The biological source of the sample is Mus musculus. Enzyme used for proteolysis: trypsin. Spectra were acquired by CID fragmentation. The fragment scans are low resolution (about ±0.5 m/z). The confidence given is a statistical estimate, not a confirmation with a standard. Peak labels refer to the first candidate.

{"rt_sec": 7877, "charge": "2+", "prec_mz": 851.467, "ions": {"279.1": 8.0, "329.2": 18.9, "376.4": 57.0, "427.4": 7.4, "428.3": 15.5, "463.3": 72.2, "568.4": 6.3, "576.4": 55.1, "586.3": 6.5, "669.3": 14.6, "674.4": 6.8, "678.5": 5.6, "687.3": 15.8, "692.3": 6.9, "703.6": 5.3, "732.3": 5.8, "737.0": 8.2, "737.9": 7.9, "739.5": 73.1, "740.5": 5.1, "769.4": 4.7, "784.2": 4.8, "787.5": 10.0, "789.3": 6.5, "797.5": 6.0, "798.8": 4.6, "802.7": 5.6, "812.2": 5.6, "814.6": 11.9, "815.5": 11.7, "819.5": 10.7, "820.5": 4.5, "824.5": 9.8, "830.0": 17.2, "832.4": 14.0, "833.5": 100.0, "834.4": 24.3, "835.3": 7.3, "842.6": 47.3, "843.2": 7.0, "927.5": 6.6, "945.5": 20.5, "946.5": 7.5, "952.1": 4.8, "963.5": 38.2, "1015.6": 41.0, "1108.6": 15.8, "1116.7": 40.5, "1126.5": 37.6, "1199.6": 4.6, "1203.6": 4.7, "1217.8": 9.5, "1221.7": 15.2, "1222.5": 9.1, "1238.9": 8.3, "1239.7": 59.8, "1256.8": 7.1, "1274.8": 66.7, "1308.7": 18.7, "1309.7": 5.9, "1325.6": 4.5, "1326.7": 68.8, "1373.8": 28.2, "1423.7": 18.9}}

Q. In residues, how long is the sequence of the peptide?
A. The peptide has 13 residues.

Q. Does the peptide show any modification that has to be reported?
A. Yes, as follows: a TMT 6/10/11-plex tag on K13.

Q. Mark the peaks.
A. y1 +K[TMT6plex] at 376.4, y2 +S at 463.3, y3 +L at 576.4, y4 +Y at 739.5, y6 +YL at 1015.6, y7 +T at 1116.7, y8 +T at 1217.8, y9 +G at 1274.8, y10 +V at 1373.8, y11^2+ +V at 737.0, b3 +NDV at 329.2, b4 +V at 428.3, b6 +GT at 586.3, b7 +T at 687.3, b9 +YL at 963.5, b10 +Y at 1126.5, b11 +L at 1239.7, b12 +S at 1326.7, y9-18 at 1256.8, y10-18^2+ at 678.5, b6-18 at 568.4, b7-18 at 669.3, b8-18 at 832.4, b9-18 at 945.5, b10-18 at 1108.6, b11-18 at 1221.7, b12-18 at 1308.7, prec-18^2+ at 842.6, y4 M+1 at 740.5, b11-18 M+1 at 1222.5

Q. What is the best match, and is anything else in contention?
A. NDVVGTTYLYLSK[TMT6plex]
Confidence: confident, 99%

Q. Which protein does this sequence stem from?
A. Myoferlin (Myof, Q69ZN7), residues 451 to 463.